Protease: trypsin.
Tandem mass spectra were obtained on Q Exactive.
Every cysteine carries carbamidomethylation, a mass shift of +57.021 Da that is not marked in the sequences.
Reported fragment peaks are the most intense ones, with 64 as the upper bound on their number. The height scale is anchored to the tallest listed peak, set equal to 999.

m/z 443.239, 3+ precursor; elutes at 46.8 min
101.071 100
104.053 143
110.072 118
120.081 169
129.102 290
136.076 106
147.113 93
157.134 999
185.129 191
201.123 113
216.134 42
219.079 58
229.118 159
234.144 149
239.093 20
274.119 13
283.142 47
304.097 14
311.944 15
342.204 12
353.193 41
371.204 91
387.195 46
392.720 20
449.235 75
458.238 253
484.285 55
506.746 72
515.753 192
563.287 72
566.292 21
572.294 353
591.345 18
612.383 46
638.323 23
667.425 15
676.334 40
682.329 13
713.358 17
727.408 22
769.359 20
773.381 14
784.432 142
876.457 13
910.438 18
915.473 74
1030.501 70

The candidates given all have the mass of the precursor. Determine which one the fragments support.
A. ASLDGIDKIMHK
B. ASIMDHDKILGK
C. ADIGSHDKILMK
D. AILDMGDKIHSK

D
b and y ions matched to peaks: 2 for A, 1 for B, 1 for C and 14 for D.

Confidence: 99%
Fragment matches:
| m/z | ion |
|---|---|
| 147.113 | y1 |
| 234.144 | y2 |
| 371.204 | y3 |
| 484.285 | y4 |
| 612.383 | y5 |
| 727.408 | y6 |
| 784.432 | y7 |
| 392.720 | y7²⁺ |
| 915.473 | y8 |
| 458.238 | y8²⁺ |
| 1030.501 | y9 |
| 515.753 | y9²⁺ |
| 572.294 | y10²⁺ |
| 185.129 | b2 |
| 129.102 | y1-H2O |
| 216.134 | y2-H2O |
| 353.193 | y3-H2O |
| 449.235 | y8-H2O²⁺ |
| 506.746 | y9-H2O²⁺ |
| 563.287 | y10-H2O²⁺ |
| 157.134 | a2 |
| 201.123 | internal LD-CO |
| 229.118 | internal LD |
| 304.097 | internal DMG |
| 342.204 | internal ILD |
| 104.053 | immonium M |
| 110.072 | immonium H |